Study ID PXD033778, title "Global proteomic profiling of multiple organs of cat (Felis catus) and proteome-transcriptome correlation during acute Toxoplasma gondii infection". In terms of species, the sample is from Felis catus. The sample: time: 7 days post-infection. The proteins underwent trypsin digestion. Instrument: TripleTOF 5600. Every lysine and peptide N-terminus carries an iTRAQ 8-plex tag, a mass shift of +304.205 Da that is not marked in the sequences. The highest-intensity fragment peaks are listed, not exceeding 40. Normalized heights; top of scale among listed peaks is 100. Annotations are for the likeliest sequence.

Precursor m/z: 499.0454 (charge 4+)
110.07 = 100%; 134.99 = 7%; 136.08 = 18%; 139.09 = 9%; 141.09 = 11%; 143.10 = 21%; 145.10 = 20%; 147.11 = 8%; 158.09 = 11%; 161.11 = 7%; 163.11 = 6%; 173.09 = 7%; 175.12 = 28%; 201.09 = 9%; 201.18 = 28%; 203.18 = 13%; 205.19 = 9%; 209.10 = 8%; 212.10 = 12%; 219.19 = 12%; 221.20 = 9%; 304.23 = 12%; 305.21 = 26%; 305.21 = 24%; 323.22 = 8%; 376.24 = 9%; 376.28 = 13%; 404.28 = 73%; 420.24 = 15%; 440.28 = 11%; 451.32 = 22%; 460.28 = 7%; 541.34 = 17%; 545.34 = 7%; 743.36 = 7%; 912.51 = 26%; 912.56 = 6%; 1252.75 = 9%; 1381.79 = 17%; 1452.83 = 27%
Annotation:
- 175.12: y1
- 460.28: y4
- 912.51: y8
- 1252.75: y11
- 1381.79: y12
- 1452.83: y13
- 404.28: b1
- 541.34: b2
- 158.09: y1-NH3
- 376.28: a1
- 173.09: int. TA
- 201.09: int. AE
- 209.10: int. HA
- 212.10: int. PN
- 110.07: Imm-H
- 305.21: cleaved tag
Rank 1: VHAEIARPNLQTALR
Chance of being right: 99%
Molecular formula: C80[13C]7H149N28[15N]O24
Calculated mass: 1992.1535 Da
Residues whose order the peaks leave open: I5-R7, P8-Q11, T12-L14